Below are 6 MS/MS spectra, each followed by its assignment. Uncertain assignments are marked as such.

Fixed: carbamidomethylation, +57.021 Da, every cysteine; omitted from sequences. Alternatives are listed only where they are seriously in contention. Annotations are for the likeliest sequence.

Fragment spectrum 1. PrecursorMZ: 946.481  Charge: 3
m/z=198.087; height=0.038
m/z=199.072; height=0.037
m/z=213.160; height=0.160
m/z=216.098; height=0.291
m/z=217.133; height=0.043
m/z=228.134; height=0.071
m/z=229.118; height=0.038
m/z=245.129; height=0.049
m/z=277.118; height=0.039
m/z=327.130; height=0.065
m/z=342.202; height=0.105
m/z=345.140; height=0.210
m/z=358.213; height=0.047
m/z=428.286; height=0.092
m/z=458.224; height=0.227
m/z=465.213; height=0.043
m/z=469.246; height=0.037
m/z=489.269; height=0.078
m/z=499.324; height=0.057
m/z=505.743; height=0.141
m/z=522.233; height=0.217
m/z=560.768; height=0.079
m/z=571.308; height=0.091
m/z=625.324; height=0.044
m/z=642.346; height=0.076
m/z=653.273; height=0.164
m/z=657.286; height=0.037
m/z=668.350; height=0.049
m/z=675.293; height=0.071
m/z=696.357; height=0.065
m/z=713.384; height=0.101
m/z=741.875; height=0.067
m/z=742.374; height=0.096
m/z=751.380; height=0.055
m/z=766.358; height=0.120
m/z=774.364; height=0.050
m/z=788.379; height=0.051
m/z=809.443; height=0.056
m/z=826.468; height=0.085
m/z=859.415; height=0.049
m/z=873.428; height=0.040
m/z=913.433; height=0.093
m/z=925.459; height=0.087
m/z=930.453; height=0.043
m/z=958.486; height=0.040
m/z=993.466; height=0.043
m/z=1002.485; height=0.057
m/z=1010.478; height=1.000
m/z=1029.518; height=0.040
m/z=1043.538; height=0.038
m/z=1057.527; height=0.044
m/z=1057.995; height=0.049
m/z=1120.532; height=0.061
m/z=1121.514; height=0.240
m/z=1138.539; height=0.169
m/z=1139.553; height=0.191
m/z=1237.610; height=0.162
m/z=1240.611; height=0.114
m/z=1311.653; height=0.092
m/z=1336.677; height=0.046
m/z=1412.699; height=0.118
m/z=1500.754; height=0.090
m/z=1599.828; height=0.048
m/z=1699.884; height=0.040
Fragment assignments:
y4: 465.213
y5 +G: 522.233
y6 +M: 653.273
y7 +L: 766.358
y8 +F: 913.433
y9 +P: 1010.478
y9(2+): 505.743
y10 +Q: 1138.539
y11 +V: 1237.610
y12 +V: 1336.677
b2 +NT: 216.098
b3 +E: 345.140
b4 +I: 458.224
b5 +L: 571.308
b6 +A: 642.346
b7 +A: 713.384
b8 +L: 826.468
b14: 1500.754
b15 +V: 1599.828
y10-H2O: 1120.532
y10-NH3: 1121.514
y10-H2O(2+): 560.768
b2-H2O: 198.087
b2-NH3: 199.072
b6-NH3: 625.324
b7-NH3: 696.357
b8-NH3: 809.443
b14-H2O(2+): 741.875
b14-NH3(2+): 742.374
int PF-CO: 217.133
int VQ: 228.134
int EV: 229.118
int PF: 245.129
int PFL: 358.213
y10+i: 1139.553
Best hit: NTEILAALKENSSEVVQPFLMGCGTK as its M+1 isotope
P(correct): 99%
Not ruled out: none found
Mods: only the fixed ones; Protein match: Protein MON2 homolog (MON2, Q7Z3U7); Neutral mass: 2836.421 Da (M+1 peak)

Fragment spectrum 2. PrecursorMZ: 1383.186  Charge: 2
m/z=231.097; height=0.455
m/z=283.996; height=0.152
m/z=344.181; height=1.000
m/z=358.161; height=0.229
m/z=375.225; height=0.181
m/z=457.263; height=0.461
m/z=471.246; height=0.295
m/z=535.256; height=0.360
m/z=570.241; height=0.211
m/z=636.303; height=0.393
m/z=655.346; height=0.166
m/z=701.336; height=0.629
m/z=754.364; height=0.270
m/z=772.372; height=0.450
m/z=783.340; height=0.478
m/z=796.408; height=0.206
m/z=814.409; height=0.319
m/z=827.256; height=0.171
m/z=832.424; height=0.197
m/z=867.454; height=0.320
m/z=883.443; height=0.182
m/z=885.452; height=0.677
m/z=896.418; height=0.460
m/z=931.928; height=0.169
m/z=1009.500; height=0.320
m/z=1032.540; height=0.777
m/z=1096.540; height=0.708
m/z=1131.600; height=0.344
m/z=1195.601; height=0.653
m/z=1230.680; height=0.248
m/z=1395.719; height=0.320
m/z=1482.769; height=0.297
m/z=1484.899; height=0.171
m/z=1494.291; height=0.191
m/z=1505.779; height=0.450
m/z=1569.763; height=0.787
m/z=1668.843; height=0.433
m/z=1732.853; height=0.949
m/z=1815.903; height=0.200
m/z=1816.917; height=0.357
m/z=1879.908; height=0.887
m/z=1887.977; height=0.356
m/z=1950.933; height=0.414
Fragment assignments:
y3 +VEK: 375.225
y4 +C: 535.256
y5 +T: 636.303
y6 +M[+15.9949]: 783.340
y7 +L: 896.418
y8 +L: 1009.500
y9 +S: 1096.540
y12 +TVV: 1395.719
y13 +S: 1482.769
y15 +YS: 1732.853
y16 +F: 1879.908
y17 +A: 1950.933
b2 +TE: 231.097
b3 +I: 344.181
b4 +I: 457.263
b6 +ED: 701.336
b7 +L: 814.409
b8 +A: 885.452
b9 +F: 1032.540
b10 +Y: 1195.601
b14: 1569.763
b15 +V: 1668.843
y7-CH4SO: 832.424
y10-CH4SO: 1131.600
y11-CH4SO: 1230.680
y14-CH4SO: 1505.779
y16-CH4SO: 1815.903
y16-NH3(2+): 931.928
b7-H2O: 796.408
b8-H2O: 867.454
int IED: 358.161
int IIED: 471.246
y16-CH4SO+i: 1816.917
Best hit: TEIIEDLAFYSSTVVSLLM[+15.9949]TCVEK as its M+1 isotope
P(correct): 99%
Not ruled out: none found
Mods: oxidation on M19; Protein match: Transportin-3 (TNPO3, Q9Y5L0); Neutral mass: 2764.357 Da (M+1 peak)

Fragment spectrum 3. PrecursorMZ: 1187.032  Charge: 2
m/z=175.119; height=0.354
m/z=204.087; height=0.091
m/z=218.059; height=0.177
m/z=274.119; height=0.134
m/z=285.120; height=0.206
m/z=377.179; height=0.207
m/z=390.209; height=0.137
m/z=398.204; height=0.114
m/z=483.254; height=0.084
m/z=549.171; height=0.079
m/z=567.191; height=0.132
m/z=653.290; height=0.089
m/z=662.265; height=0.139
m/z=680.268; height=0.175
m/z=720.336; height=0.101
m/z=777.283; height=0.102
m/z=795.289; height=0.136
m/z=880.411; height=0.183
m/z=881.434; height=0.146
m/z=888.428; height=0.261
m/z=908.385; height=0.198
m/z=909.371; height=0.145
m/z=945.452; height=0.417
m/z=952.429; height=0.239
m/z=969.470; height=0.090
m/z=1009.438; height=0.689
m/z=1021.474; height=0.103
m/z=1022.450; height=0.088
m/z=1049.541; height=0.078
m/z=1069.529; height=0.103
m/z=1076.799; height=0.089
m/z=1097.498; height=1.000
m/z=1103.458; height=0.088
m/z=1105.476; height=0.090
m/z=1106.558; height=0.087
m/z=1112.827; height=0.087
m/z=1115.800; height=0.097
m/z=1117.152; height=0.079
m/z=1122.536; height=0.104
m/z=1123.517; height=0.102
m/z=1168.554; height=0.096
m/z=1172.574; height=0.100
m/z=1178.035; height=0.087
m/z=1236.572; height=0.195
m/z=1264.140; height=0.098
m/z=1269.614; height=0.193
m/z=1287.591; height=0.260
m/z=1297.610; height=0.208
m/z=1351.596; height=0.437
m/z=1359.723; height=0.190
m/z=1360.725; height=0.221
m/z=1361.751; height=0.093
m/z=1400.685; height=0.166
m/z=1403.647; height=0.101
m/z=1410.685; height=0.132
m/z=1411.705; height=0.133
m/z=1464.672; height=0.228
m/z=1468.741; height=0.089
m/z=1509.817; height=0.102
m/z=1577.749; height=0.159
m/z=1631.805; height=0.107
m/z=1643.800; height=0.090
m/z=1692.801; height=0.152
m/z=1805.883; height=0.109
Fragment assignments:
y1 +R: 175.119
y3 +SD: 377.179
y8: 952.429
y9 +G: 1009.438
y10 +L: 1122.536
y11 +N: 1236.572
y12 +D: 1351.596
y13 +I: 1464.672
y14 +L: 1577.749
y15 +D: 1692.801
y16 +L: 1805.883
b2 +GC: 218.059
b5 +FSD: 567.191
b6 +L: 680.268
b7 +D: 795.289
b8 +L: 908.385
b9 +I: 1021.474
y6-CH4SO: 720.336
y8-CH4SO: 888.428
y9-CH4SO: 945.452
y10-NH3: 1105.476
y11-CH4SO: 1172.574
y12-CH4SO: 1287.591
y13-CH4SO: 1400.685
b5-H2O: 549.171
b6-H2O: 662.265
b7-H2O: 777.283
b13-NH3: 1403.647
precursor-NH3(2+): 1178.035
Best hit: GCFSDLDLIDNLGPAM[+15.9949]M[+15.9949]LSDR as its M+1 isotope
P(correct): 99%
Not ruled out: none found
Mods: oxidation on M16 and oxidation on M17; Protein match: Nuclear pore complex protein Nup85 (NUP85, Q9BW27); Neutral mass: 2372.049 Da (M+1 peak)

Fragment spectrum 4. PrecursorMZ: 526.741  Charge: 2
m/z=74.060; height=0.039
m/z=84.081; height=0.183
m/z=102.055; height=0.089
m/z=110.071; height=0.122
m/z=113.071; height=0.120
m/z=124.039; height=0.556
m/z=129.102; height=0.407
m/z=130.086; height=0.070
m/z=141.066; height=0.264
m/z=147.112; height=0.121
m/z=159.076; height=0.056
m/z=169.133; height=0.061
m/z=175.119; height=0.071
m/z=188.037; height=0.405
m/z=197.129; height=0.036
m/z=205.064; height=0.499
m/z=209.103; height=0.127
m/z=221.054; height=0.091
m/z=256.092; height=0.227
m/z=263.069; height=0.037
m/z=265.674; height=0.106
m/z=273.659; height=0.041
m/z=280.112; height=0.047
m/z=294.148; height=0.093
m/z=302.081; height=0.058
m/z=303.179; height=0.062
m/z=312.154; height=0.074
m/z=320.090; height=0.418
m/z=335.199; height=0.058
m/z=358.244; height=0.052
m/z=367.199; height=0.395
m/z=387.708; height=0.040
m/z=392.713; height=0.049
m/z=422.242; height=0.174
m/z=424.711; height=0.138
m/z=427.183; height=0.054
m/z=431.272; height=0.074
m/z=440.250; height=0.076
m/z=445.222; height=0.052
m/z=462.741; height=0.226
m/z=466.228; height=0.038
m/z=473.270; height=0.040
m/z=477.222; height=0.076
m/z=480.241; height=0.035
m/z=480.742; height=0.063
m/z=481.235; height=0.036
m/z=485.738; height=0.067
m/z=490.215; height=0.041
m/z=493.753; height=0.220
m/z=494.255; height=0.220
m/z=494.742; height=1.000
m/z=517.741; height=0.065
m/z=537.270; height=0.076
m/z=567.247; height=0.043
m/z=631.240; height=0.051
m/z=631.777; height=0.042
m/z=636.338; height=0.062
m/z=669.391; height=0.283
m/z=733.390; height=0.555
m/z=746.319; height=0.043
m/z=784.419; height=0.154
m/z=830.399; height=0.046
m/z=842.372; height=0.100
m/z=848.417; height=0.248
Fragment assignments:
y1 +K: 147.112
y2 +M[+15.9949]: 294.148
y3 +K: 422.242
y4 +D: 537.270
y5 +V: 636.338
y6 +P: 733.390
y6(2+): 367.199
y7 +D: 848.417
y7(2+): 424.711
b2 +GM[+15.9949]: 205.064
b3 +D: 320.090
b6 +PVD: 631.240
y1-H2O: 129.102
y1-NH3: 130.086
y3-CH4SO: 358.244
y4-CH4SO: 473.270
y6-CH4SO: 669.391
y6-CH4SO(2+): 335.199
y7-CH4SO: 784.419
y7-H2O: 830.399
y7-CH4SO(2+): 392.713
b2-CH4SO: 141.066
b3-CH4SO: 256.092
b3-H2O: 302.081
b6-CH4SO: 567.247
b8-CH4SO: 842.372
precursor-CH4SO(2+): 494.742
precursor-H2O(2+): 517.741
int DPV: 312.154
int DPVD: 427.183
int PVDK: 440.250
Imm-K-NH3: 84.081
Best hit: GM[+15.9949]DPVDKM[+15.9949]K
P(correct): 99%
Not ruled out: none found
Mods: oxidation on M2 and oxidation on M8; Protein match: Exportin-T (XPOT, O43592); Neutral mass: 1051.467 Da

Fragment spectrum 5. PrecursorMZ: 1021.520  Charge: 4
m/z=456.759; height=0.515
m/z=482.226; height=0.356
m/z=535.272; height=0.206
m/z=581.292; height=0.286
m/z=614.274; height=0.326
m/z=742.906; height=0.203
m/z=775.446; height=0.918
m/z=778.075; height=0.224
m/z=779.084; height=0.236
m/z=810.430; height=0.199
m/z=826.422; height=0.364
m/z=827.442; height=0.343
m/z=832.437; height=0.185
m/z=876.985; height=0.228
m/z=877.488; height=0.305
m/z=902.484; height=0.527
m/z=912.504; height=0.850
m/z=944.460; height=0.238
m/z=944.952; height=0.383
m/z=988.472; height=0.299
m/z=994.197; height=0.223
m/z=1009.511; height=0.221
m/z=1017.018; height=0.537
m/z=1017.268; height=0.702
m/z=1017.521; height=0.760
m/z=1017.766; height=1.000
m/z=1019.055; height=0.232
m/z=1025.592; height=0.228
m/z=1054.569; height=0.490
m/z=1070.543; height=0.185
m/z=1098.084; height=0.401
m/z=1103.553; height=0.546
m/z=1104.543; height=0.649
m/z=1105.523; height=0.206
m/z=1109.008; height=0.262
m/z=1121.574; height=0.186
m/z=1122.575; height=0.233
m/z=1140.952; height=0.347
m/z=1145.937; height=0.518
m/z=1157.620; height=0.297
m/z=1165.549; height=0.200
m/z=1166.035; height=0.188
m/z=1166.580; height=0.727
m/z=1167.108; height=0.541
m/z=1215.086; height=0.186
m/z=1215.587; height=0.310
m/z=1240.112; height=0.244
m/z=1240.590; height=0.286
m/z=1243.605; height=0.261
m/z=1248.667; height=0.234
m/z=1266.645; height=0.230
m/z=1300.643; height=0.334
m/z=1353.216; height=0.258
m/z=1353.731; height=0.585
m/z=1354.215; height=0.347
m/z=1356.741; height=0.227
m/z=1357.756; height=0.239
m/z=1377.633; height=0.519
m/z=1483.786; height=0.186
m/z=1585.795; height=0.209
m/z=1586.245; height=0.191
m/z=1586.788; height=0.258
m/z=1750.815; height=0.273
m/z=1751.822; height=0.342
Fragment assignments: none made
Best hit: none found
Neutral mass: 4082.051 Da

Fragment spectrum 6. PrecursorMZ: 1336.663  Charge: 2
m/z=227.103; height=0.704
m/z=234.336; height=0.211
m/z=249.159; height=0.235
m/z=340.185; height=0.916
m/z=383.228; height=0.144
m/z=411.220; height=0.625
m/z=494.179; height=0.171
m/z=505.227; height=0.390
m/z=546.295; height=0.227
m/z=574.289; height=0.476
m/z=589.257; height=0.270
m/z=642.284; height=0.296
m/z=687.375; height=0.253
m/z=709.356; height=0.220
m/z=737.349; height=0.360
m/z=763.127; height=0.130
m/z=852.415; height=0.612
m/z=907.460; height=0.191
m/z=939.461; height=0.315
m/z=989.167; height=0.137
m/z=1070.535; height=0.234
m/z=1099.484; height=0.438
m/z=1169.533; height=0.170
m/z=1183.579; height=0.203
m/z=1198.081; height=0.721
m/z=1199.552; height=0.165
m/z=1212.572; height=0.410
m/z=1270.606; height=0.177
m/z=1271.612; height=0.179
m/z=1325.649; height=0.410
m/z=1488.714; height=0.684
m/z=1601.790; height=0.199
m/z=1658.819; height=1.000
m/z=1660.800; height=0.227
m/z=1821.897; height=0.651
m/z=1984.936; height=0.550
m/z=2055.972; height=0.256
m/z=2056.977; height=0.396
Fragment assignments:
y5: 505.227
y6 +H: 642.284
y8 +PI: 852.415
y9 +S: 939.461
y10 +C: 1099.484
y11 +L: 1212.572
y12 +L: 1325.649
y13 +Y: 1488.714
y14 +L: 1601.790
y15 +G: 1658.819
y16 +Y: 1821.897
y17 +Y: 1984.936
y18 +A: 2055.972
y21(2+) +PEL: 1198.081
b6: 687.375
b9 +YYG: 1070.535
b10 +L: 1183.579
y7-H2O: 737.349
a2: 249.159
int PE: 227.103
int IPE: 340.185
int PELA: 411.220
int PELAY: 574.289
y18+i: 2056.977
Best hit: YIPELAYYGLYLLCSPIHGEGDK as its M+1 isotope
P(correct): 99%
Not ruled out: none found
Mods: only the fixed ones; Protein match: Condensin-2 complex subunit D3 (NCAPD3, P42695); Neutral mass: 2671.311 Da (M+1 peak)

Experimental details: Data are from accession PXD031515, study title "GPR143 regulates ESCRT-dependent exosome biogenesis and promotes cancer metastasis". Sample source (organism): Homo sapiens. Spectra were acquired on Q Exactive.